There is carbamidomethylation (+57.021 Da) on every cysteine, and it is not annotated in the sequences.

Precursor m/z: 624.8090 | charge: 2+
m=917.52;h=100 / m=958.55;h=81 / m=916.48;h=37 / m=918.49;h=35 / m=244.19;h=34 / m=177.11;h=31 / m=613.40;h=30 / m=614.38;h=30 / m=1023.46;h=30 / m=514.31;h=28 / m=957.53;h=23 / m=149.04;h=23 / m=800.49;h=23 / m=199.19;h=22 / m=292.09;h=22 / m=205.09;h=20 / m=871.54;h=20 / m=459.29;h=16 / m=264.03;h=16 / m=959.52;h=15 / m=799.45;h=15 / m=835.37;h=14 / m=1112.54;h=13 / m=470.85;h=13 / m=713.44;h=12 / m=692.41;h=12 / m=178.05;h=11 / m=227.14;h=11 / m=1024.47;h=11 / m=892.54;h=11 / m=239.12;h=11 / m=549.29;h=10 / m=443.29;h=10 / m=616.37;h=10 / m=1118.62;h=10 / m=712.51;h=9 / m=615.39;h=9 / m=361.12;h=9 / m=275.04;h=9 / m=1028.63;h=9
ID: MCSASVGIAQPK (prob. 99%)
Modifications: only the fixed ones; Chemical formula: C51H89N15O17S2; Precursor error: +2.6 ppm; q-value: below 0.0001; From protein: Pyruvoyl-dependent arginine decarboxylase (pdaD, A9A5S1); Protein's organism: Nitrosopumilus maritimus; Neutral mass: 1247.603 Da; Stretches of unproven order: M1-C2, S3-A4, G7-I8, A9-Q10, P11-K12
Annotated peaks: 244.19 = y2+, 443.29 = y4+, 613.40 = y6+, 712.51 = y7+, 799.45 = y8+, 957.53 = y10+, 292.09 = b2+, 227.14 = y2-NH3+, 275.04 = b2-NH3+, 361.12 = b3-H2O+, 264.03 = a2+

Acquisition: Species: Nitrosopumilus maritimus SCM1. Conditions of this sample: strain: SCM1; material: whole cells; medium: trace metal clean medium with 1 mM ammonia. Proteolytic enzyme: trypsin. Acquisition instrument: Orbitrap Fusion. Fragment masses are of low resolution, good to about 0.5 m/z.